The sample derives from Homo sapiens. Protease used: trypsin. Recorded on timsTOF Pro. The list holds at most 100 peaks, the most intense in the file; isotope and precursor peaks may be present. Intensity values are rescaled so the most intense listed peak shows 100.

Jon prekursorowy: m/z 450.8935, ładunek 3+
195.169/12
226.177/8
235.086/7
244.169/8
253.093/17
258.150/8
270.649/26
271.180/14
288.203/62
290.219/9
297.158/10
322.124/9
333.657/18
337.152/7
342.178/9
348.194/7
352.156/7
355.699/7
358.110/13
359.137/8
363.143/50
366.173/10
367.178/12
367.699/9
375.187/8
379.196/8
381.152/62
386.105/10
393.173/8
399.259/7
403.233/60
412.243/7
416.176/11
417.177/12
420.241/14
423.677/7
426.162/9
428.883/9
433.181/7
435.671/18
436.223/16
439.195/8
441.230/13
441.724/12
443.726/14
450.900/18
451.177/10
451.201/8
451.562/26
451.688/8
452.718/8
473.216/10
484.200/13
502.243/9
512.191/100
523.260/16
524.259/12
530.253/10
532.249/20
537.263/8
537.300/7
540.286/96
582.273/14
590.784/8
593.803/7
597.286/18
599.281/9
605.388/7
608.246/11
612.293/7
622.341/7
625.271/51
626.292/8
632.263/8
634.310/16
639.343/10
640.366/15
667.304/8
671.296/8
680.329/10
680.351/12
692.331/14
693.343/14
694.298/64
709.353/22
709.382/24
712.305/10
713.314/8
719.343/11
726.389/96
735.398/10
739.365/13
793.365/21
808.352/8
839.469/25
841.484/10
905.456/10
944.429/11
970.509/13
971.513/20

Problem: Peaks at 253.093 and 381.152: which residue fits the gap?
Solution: Here the gap is 128.059, a match for glutamine (Q) with its residue mass of 128.059.

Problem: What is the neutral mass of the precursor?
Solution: Computed: 1349.659 Da. Method: (m/z − 1.00728) × 3.

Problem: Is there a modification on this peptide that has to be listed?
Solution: Nope.

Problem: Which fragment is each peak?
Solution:
y2 +IR 288.203
y3 +D 403.233
y4 +H 540.286
y4^2 270.649
y6 +SV 726.389
y7 +L 839.469
y7^2 420.241
y8 +M 970.509
b2 +HD 253.093
b3 +Q 381.152
b4 +M 512.191
b5 +L 625.271
b6 +S 712.305
y2-17 271.180
y4-17 523.260
y5-17 622.341
y6-17 709.353
b2-18 235.086
b3-18 363.143
b5-17 608.246
b6-18 694.298
b7-18 793.365
a4 484.200
SVHD internal 439.195
y4-17 isotope 524.259
b6 isotope 713.314

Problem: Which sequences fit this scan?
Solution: HDQMLSVHDIR
Conf.: 99%

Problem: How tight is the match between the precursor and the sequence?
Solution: The m/z should be 450.8909 in theory, so the error is +5.7 ppm.